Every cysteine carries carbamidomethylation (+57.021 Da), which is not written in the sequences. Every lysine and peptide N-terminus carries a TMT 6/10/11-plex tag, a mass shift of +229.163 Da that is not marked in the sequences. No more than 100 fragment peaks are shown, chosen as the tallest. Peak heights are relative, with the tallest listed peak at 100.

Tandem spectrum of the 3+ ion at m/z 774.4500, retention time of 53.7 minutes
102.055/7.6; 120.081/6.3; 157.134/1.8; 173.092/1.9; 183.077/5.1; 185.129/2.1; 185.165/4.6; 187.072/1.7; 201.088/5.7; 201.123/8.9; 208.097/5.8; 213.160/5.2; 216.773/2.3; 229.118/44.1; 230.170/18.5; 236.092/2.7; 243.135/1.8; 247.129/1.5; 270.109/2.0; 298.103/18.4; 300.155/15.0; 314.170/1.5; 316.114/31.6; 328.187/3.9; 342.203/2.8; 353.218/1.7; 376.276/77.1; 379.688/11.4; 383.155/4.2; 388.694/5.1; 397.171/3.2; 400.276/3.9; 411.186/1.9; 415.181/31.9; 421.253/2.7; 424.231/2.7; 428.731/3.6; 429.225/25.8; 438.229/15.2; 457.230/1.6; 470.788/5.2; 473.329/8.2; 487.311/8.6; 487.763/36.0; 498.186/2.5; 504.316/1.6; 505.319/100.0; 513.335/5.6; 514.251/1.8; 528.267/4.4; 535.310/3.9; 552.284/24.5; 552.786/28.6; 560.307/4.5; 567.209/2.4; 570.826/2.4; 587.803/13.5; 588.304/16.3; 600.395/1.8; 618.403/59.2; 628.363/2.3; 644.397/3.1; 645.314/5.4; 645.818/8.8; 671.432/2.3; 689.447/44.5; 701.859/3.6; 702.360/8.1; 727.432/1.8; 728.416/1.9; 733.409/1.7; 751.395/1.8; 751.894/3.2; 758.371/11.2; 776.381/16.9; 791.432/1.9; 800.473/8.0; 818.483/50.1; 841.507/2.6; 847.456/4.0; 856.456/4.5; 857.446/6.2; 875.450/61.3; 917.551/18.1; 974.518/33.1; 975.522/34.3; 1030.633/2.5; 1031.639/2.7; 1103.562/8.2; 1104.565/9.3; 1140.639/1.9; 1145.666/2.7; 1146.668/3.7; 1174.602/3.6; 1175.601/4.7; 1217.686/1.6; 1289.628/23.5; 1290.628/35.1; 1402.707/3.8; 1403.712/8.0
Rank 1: QIQELVEAIVLPMN[Deamidated]HK, uncertain, 40%
Annotated peaks: y1 +K 376.276; y2 +H 513.335; y3 +N[Deamidated] 628.363; y5 +PM 856.456; y5²⁺ 428.731; b4 728.416; b5 +L 841.507; b8 +VEA 1140.639; immonium E 102.055; cleaved tag 230.170

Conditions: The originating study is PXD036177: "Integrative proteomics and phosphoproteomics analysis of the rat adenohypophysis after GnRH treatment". Organism: Rattus norvegicus. The sample: material: adenohypophysis; multiplexed conditions: negative control and GnRH (gonadorelin) treated. Proteolysis was carried out with trypsin. For these measurements the instrument was Q Exactive HF and fragmentation was done by HCD.